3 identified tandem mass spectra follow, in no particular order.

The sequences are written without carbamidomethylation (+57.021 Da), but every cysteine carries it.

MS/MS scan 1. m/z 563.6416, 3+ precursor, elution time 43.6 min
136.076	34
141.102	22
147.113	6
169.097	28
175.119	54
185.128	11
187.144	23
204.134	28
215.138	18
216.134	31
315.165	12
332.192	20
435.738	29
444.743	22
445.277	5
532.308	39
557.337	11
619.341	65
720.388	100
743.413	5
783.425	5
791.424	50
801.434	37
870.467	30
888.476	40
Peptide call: SNGKAGTLDLSLTVQGK (highly likely)
Ion assignments:
136.076	34	unknown
141.102	22	unknown
147.113	6	y1+
169.097	28	unknown
175.119	54	unknown
185.128	11	unknown
187.144	23	unknown
204.134	28	y2+
215.138	18	unknown
216.134	31	y4++
315.165	12	y3-NH3+
332.192	20	y3+
435.738	29	unknown
444.743	22	unknown
445.277	5	unknown
532.308	39	y5+
557.337	11	unknown
619.341	65	unknown
720.388	100	unknown
743.413	5	unknown
783.425	5	unknown
791.424	50	unknown
801.434	37	unknown
870.467	30	unknown
888.476	40	unknown

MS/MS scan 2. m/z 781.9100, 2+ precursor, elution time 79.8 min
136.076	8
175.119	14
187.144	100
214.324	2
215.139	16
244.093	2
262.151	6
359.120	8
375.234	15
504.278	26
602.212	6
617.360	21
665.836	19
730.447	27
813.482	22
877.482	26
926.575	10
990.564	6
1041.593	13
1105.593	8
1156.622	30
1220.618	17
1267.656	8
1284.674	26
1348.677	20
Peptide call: TIQN(+0.98)DIM(+15.99)LLQ(+0.98)LSR (highly likely)
Ion assignments:
136.076	8	unknown
175.119	14	y1+
187.144	100	a2+
214.324	2	unknown
215.139	16	b2+
244.093	2	int QN(+0.98)
262.151	6	y2+
359.120	8	int QN(+0.98)D
375.234	15	y3+
504.278	26	y4+
602.212	6	unknown
617.360	21	y5+
665.836	19	y11-H2O++
730.447	27	y6+
813.482	22	y7-CH4SO+
877.482	26	y7+
926.575	10	unknown
990.564	6	y8+
1041.593	13	y9-CH4SO+
1105.593	8	y9+
1156.622	30	y10-CH4SO+
1220.618	17	y10+
1267.656	8	unknown
1284.674	26	y11-CH4SO+
1348.677	20	y11+

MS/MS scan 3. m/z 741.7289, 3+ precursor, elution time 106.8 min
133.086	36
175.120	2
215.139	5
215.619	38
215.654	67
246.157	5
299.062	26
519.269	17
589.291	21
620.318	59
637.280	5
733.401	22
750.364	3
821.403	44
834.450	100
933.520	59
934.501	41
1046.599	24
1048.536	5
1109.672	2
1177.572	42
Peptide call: PPPSEELALNELVTLTCLAR (almost certain)
Ion assignments:
133.086	36	unknown
175.120	2	y1+
215.139	5	int TL
215.619	38	unknown
215.654	67	unknown
246.157	5	y2+
299.062	26	unknown
519.269	17	y4+
589.291	21	unknown
620.318	59	y5+
637.280	5	b6+
733.401	22	y6+
750.364	3	b7+
821.403	44	b8+
834.450	100	y7+
933.520	59	y8+
934.501	41	b9+
1046.599	24	y9+
1048.536	5	b10+
1109.672	2	unknown
1177.572	42	b11+

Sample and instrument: The sample material stems from Homo sapiens. Recorded for this sample: material: dental calculus; extract: demineralized, SP3 protein extraction. The digestion used trypsin. Mass spectrometer: Q Exactive.